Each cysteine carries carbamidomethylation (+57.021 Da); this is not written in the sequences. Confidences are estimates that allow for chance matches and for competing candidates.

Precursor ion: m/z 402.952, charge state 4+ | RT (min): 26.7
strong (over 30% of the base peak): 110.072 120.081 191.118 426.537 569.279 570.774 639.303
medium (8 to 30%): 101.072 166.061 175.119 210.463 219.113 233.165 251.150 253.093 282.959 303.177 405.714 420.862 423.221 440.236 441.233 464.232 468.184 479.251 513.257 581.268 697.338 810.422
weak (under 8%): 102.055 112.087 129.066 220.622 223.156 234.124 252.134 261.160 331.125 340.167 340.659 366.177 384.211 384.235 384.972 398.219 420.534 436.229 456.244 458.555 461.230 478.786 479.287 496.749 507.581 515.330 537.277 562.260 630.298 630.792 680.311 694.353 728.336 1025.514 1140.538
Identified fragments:
| m/z | ion |
|---|---|
| 175.119 | y1 |
| 303.177 | y2 |
| 440.236 | y3 |
| 220.622 | y3++ |
| 569.279 | y4 |
| 697.338 | y5 |
| 810.422 | y6 |
| 405.714 | y6++ |
| 1025.514 | y8 |
| 513.257 | y8++ |
| 1140.538 | y9 |
| 570.774 | y9++ |
| 639.303 | y10++ |
| 426.537 | y10+++ |
| 464.232 | y11+++ |
| 219.113 | b2 |
| 680.311 | y5-NH3 |
| 340.167 | y5-H2O++ |
| 340.659 | y5-NH3++ |
| 461.230 | y7-NH3++ |
| 562.260 | y9-NH3++ |
| 630.298 | y10-H2O++ |
| 630.792 | y10-NH3++ |
| 191.118 | a2 |
| 223.156 | internal-IH-CO |
| 233.165 | internal-FI-CO |
| 251.150 | internal-IH |
| 253.093 | internal-HD |
| 261.160 | internal-FI |
| 331.125 | internal-DSQ |
| 366.177 | internal-IHD |
| 398.219 | internal-FIH |
| 468.184 | internal-HDSQ |
| 101.072 | immonium Q |
| 102.055 | immonium E |
| 110.072 | immonium H |
| 112.087 | immonium R-NH3 |
| 120.081 | immonium F |
Sequences that fit:
1. AFIHDSQLQEHQR 99%
Elemental formula: C69H105N23O22
Theoretical neutral mass: 1607.7805 Da
Cleavages seen: 10 of 12
Residues the ladder does not order: A1-F2, S6-Q7

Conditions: Taxon: Homo sapiens. Experimental condition: strain: U2OS; material: cells; method: Q Exactive HF. The protease used was trypsin. Fragmentation method: HCD.